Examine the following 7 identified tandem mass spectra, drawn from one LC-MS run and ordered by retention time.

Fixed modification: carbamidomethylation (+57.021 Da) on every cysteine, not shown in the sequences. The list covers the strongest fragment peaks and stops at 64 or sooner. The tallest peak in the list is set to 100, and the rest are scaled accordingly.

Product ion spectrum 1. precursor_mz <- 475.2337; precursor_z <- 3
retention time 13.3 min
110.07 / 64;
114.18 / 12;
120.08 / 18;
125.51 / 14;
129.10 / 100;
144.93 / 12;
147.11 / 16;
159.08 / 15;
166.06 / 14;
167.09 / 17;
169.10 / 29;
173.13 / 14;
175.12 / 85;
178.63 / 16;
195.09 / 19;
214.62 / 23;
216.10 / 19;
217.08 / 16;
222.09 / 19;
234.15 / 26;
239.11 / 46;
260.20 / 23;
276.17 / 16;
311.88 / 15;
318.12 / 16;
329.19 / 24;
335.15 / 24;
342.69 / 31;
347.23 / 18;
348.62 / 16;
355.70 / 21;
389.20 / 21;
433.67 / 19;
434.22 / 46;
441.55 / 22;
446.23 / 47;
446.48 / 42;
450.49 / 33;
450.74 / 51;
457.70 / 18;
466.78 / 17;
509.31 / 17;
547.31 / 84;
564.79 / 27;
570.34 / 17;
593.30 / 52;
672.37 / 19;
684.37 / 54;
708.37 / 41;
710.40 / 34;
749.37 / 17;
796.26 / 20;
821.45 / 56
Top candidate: THGTGSAQHLVCR
ID confidence: 0.99
Matched intensity: 34%; Bond coverage: 6 of 12; Residues the ladder does not order: T1-H2, G3-Q8
Labelled peaks: 175.12 [y1], 335.15 [y2], 434.22 [y3], 547.31 [y4], 684.37 [y5], 342.69 [y5^2], 593.30 [y11^2], 239.11 [b2], 318.12 [y2-NH3], 216.10 [int. GTG], 110.07 [Imm-H]

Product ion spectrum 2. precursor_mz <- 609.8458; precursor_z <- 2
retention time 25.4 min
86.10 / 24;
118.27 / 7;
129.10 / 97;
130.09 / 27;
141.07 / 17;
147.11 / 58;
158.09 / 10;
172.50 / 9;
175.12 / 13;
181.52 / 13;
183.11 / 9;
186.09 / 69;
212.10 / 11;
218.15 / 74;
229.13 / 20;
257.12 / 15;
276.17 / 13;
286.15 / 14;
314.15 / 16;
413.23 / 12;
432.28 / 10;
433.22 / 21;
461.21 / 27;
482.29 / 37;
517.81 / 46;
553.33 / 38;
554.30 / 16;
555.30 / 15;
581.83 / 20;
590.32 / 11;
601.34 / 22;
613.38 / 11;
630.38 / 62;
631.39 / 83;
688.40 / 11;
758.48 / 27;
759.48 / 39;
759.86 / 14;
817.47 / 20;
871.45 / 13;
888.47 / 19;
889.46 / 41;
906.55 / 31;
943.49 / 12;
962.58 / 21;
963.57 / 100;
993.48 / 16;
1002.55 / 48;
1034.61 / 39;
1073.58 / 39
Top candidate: GGAAGFKPTTLAK
ID confidence: 0.99
Matched intensity: 44%; Bond coverage: 9 of 12; Residues the ladder does not order: G1-A3, P8-T9
Labelled peaks: 147.11 [y1], 218.15 [y2], 432.28 [y4], 630.38 [y6], 758.48 [y7], 962.58 [y9], 186.09 [b3], 257.12 [b4], 314.15 [b5], 461.21 [b6], 888.47 [b10], 129.10 [y1-H2O], 130.09 [y1-NH3], 286.15 [b7-H2O^2], 158.09 [a3], 229.13 [a4], 433.22 [a6], 601.34 [precursor-NH3^2], 86.10 [Imm-L/I]

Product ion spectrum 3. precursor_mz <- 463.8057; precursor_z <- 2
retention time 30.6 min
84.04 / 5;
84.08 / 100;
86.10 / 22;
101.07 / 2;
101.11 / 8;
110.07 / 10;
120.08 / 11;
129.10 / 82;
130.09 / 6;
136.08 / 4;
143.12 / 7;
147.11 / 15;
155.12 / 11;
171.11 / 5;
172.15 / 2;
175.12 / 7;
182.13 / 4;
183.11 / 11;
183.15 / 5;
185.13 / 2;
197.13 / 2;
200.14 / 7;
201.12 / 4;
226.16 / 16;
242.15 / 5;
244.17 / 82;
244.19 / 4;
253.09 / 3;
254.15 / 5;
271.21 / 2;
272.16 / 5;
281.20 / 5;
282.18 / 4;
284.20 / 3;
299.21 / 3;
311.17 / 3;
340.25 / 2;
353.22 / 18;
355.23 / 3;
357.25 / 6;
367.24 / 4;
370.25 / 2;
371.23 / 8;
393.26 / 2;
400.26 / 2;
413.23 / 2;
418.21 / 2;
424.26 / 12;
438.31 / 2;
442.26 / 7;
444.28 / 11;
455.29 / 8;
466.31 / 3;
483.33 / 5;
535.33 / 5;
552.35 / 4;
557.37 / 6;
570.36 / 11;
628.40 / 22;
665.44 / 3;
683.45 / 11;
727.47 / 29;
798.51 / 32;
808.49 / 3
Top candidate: TLLKNLPK
ID confidence: 0.90
Matched intensity: 54%; Bond coverage: 3 of 7; Residues the ladder does not order: T1-N5
Labelled peaks: 147.11 [y1], 244.17 [y2], 357.25 [y3], 570.36 [b5], 683.45 [b6], 129.10 [y1-H2O], 130.09 [y1-NH3], 226.16 [y2-H2O], 197.13 [b2-H2O], 438.31 [b4-H2O], 552.35 [b5-H2O], 665.44 [b6-H2O], 455.29 [precursor-NH3^2], 84.08 [Imm-K-NH3], 86.10 [Imm-L/I], 101.11 [Imm-K]

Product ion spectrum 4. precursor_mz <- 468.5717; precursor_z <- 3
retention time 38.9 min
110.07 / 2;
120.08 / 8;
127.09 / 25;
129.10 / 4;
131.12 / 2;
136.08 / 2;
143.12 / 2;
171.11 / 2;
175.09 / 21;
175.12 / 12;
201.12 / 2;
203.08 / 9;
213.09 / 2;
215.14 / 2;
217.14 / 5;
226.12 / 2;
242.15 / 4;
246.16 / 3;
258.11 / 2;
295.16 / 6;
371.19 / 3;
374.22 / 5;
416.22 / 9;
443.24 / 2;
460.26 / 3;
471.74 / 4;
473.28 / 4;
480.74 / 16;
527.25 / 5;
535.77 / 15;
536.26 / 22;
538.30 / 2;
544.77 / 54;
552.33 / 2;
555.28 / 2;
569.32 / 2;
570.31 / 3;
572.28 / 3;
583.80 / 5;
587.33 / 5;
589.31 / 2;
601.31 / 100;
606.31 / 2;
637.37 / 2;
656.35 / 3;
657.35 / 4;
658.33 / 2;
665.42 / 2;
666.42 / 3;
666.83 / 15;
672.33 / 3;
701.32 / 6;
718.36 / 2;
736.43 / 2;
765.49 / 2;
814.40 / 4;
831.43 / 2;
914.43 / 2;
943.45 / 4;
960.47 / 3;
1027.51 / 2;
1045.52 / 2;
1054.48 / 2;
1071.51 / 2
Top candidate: AMIQEIEERER
ID confidence: 0.99
Matched intensity: 71%; Bond coverage: 9 of 10; Residues the ladder does not order: R9-E10
Labelled peaks: 175.12 [y1], 460.26 [y3], 589.31 [y4], 295.16 [y4^2], 718.36 [y5], 831.43 [y6], 416.22 [y6^2], 960.47 [y7], 480.74 [y7^2], 544.77 [y8^2], 601.31 [y9^2], 666.83 [y10^2], 203.08 [b2], 443.24 [y3-NH3], 572.28 [y4-NH3], 701.32 [y5-NH3], 814.40 [y6-NH3], 943.45 [y7-NH3], 471.74 [y7-H2O^2], 1071.51 [y8-NH3], 535.77 [y8-H2O^2], 536.26 [y8-NH3^2], 175.09 [a2], 242.15 [int. IQ], 258.11 [int. QE], 371.19 [int. IQE]

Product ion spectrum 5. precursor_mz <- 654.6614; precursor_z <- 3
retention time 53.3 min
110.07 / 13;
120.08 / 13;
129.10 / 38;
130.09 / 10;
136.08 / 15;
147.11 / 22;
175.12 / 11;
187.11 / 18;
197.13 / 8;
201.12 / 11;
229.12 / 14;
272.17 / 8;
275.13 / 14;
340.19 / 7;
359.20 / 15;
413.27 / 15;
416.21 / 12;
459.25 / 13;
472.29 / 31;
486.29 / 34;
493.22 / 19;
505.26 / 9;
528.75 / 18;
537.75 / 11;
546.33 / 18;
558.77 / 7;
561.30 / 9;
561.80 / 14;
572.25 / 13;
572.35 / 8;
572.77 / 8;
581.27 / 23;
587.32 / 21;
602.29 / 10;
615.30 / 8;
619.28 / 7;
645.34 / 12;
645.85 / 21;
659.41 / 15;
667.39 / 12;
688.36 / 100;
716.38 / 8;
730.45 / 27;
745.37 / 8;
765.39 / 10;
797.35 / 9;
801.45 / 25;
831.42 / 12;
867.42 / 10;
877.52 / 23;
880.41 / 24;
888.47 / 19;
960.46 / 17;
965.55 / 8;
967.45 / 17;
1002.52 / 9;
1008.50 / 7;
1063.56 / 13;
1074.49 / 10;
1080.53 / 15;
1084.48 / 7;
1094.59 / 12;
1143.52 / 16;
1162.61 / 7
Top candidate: HHLALGSDENSITDLSPR
ID confidence: 0.99
Matched intensity: 44%; Bond coverage: 13 of 17; Residues the ladder does not order: L3-A4, L5-S7
Labelled peaks: 175.12 [y1], 272.17 [y2], 359.20 [y3], 472.29 [y4], 587.32 [y5], 688.36 [y6], 801.45 [y7], 888.47 [y8], 1002.52 [y9], 275.13 [b2], 459.25 [b4], 716.38 [b7], 831.42 [b8], 416.21 [b8^2], 960.46 [b9], 1074.49 [b10], 537.75 [b10^2], 581.27 [b11^2], 528.75 [b10-H2O^2], 1143.52 [b11-H2O], 572.25 [b11-H2O^2], 201.12 [int. SI], 229.12 [int. DL], 110.07 [Imm-H]

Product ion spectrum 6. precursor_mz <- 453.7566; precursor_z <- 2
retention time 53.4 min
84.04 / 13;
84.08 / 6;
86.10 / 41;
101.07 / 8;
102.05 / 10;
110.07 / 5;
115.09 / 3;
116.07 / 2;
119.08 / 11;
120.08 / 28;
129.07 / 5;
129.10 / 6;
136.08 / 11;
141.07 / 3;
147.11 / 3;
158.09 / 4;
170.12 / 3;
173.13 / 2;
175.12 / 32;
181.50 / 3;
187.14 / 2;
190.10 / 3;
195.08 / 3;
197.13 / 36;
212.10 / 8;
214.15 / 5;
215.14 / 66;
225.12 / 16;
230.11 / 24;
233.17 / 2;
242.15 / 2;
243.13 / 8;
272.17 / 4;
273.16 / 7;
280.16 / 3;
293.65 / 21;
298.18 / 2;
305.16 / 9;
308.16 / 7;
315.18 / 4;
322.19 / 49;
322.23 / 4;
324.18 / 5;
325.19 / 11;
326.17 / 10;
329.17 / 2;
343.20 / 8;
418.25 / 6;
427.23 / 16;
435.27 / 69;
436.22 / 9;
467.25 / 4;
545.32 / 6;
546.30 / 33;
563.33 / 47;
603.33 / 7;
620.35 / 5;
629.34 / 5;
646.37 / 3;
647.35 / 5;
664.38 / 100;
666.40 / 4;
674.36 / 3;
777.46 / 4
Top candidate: ELTQIFR
ID confidence: 0.99
Matched intensity: 74%; Bond coverage: 6 of 6; Residues the ladder does not order: none
Labelled peaks: 175.12 [y1], 322.19 [y2], 435.27 [y3], 563.33 [y4], 664.38 [y5], 777.46 [y6], 243.13 [b2], 158.09 [y1-NH3], 305.16 [y2-NH3], 418.25 [y3-NH3], 545.32 [y4-H2O], 546.30 [y4-NH3], 646.37 [y5-H2O], 647.35 [y5-NH3], 324.18 [y5-NH3^2], 225.12 [b2-H2O], 326.17 [b3-H2O], 102.05 [a1], 215.14 [a2], 212.10 [int. TQ-H2O], 230.11 [int. TQ], 325.19 [int. LTQ-H2O], 343.20 [int. LTQ], 84.04 [Imm-E-H2O], 86.10 [Imm-L/I], 101.07 [Imm-Q], 120.08 [Imm-F]

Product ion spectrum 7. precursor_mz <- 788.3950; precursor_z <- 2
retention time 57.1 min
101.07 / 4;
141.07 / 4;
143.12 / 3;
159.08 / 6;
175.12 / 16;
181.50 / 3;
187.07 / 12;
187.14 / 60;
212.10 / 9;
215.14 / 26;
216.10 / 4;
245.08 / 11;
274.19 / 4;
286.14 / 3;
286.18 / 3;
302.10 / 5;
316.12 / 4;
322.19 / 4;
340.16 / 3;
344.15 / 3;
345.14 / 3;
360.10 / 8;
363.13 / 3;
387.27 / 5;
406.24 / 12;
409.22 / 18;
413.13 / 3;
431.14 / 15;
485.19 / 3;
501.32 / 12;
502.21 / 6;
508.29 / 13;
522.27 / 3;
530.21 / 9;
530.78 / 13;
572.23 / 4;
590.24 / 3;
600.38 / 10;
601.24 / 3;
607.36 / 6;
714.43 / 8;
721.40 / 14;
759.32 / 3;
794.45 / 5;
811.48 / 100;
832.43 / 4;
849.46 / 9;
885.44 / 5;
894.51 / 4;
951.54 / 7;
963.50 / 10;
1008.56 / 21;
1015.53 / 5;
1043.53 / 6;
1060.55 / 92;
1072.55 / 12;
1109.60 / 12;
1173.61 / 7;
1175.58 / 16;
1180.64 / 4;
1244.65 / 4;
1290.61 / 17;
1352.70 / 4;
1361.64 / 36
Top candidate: TIADDPNQNVVSFR
ID confidence: 0.99
Matched intensity: 52%; Bond coverage: 12 of 13; Residues the ladder does not order: T1-I2
Labelled peaks: 175.12 [y1], 322.19 [y2], 409.22 [y3], 508.29 [y4], 607.36 [y5], 721.40 [y6], 849.46 [y7], 963.50 [y8], 1060.55 [y9], 530.78 [y9^2], 1175.58 [y10], 1290.61 [y11], 1361.64 [y12], 215.14 [b2], 286.18 [b3], 832.43 [y7-NH3], 1043.53 [y9-NH3], 522.27 [y9-NH3^2], 187.14 [a2], 212.10 [int. PN], 302.10 [int. ADD], 340.16 [int. PNQ], 101.07 [Imm-Q]
Likely also present: ADEDVAGTSTGDATGGM(+15.99)PNVNLVR/3 at m/z 788.36, with 187.07 [b2], 274.19 [y2], 316.12 [b3], 387.27 [y3], 431.14 [b4], 501.32 [y4], 530.21 [b5], 600.38 [y5], 601.24 [b6], 714.43 [y6], 759.32 [b8], 811.48 [y7], 1015.53 [y9], 1072.55 [y10], 1173.61 [y11], 1244.65 [y12]

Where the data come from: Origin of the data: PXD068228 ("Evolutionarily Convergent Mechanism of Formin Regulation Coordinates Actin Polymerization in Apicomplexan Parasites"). The sample under study is from Toxoplasma gondii ME49. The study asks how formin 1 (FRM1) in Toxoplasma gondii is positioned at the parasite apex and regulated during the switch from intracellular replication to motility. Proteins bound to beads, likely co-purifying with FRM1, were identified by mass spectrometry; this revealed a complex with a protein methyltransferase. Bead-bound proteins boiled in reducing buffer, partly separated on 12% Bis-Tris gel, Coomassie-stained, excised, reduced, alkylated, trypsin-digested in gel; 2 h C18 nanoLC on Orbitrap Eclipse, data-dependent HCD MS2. Conditions of this sample: strain: ME49; extract: in-gel tryptic digest. Protein cleavage by trypsin. Instrument used: Orbitrap Eclipse.